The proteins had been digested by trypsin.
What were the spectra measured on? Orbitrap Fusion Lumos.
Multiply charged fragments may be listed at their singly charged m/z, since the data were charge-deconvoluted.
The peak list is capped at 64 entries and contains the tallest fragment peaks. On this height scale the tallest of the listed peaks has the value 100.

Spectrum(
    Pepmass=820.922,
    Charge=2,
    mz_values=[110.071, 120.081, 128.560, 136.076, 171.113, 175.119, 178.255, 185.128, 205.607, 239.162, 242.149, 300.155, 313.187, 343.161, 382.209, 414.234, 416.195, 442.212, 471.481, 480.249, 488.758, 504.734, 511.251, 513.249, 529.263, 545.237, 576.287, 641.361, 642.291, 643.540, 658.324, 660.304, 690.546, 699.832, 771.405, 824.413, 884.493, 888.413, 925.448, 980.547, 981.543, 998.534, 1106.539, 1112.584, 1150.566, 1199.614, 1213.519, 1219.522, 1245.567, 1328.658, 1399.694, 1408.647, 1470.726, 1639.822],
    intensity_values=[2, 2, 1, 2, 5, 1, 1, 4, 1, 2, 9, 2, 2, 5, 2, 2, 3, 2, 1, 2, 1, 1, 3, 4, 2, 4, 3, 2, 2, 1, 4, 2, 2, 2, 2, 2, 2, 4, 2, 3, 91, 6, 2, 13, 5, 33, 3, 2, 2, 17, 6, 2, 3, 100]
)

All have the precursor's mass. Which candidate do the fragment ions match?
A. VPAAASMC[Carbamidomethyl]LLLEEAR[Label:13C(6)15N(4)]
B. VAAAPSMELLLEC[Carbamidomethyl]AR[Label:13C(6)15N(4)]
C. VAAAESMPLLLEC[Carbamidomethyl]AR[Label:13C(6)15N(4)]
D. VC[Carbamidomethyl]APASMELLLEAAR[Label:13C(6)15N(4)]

C, that is, VAAAESMPLLLEC[Carbamidomethyl]AR[Label:13C(6)15N(4)]. b and y ion matches: 1 for A, 12 for B, 17 for C and 1 for D.

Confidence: firm, 99%
Interpreted peaks: {"981.543": "y8", "1199.614": "y10", "1328.658": "y11", "1112.584": "y9", "242.149": "b3", "1399.694": "y12", "171.113": "b2", "343.161": "int AAAE", "658.324": "y5", "545.237": "y4", "185.128": "y1", "1470.726": "y13", "511.251": "b6-H2O", "416.195": "y3", "771.405": "y6", "660.304": "b7", "313.187": "b4", "884.493": "y7", "529.263": "b6", "642.291": "b7-H2O"}